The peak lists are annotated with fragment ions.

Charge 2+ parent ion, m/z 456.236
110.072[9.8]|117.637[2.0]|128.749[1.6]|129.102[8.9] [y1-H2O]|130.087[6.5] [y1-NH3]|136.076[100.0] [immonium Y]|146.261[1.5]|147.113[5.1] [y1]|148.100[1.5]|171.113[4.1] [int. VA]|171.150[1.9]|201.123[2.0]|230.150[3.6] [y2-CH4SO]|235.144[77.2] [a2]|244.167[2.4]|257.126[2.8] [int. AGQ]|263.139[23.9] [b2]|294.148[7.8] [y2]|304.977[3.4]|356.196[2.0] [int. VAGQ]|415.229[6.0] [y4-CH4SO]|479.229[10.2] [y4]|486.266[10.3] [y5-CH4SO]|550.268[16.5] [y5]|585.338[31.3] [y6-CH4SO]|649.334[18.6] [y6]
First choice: YVVAGQM[Oxidation]K
Conf.: 99%
Mods: oxidation on M7; Chemical formula: C40H66N10O12S; Cleavages seen: 5 of 7; From protein: Uncharacterized protein YceH (yceH, O34833); Position in protein: 169-176; Organism: Bacillus subtilis; Neutral mass: 910.457 Da

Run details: In terms of species, the sample is from Bacillus subtilis subsp. subtilis str. 168. The digest was prepared with trypsin. MS/MS acquired on Q Exactive.